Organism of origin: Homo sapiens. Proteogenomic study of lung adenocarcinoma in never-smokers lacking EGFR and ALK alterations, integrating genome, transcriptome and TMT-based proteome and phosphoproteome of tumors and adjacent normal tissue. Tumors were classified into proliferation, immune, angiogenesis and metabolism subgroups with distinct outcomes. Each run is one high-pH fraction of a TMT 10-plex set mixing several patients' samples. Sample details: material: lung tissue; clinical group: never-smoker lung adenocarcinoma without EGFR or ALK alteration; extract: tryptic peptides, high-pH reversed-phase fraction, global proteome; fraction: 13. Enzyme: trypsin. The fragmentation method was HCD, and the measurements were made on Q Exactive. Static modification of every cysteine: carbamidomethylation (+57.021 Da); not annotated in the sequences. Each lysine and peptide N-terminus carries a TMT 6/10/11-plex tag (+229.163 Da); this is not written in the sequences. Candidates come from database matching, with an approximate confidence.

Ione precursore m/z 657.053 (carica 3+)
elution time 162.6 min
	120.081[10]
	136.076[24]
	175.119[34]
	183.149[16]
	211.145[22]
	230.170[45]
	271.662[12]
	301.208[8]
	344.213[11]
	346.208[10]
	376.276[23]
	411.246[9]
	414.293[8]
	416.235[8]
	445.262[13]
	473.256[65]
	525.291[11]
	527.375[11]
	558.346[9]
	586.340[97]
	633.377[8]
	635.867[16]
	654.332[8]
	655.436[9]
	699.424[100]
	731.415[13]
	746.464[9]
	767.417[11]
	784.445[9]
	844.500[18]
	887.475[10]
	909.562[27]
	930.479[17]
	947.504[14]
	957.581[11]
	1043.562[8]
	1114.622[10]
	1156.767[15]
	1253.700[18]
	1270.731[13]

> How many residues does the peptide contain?
Length: 14 residues.

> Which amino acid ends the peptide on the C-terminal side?
Residue: arginine (R).

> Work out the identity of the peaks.
| m/z | ion |
|---|---|
| 175.119 | y1 +R |
| 271.662 | y4^2 +NPR |
| 784.445 | y6 +LE |
| 947.504 | y7 +Y |
| 1270.731 | y10 +PLI |
| 635.867 | y10^2 |
| 344.213 | b1 +N |
| 473.256 | b2 +E |
| 586.340 | b3 +L |
| 699.424 | b4 +I |
| 909.562 | b6 +PL |
| 411.246 | y3-NH3 |
| 525.291 | y4-NH3 |
| 654.332 | y5-NH3 |
| 767.417 | y6-NH3 |
| 930.479 | y7-NH3 |
| 1043.562 | y8-NH3 |
| 1253.700 | y10-NH3 |
| 445.262 | a2 |
| 558.346 | a3 |
| 183.149 | internal IP-CO |
| 211.145 | internal IP |
| 136.076 | immonium Y |
| 230.170 | tag ion |

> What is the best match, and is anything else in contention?
NELIPLIYLENPRR (99%)

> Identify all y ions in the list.
y1, y4, y6, y7 and y10.

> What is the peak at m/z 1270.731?
m/z 1270.731 corresponds to y10, i.e. the last 10 residues (PLIYLENPRR), charge 1+.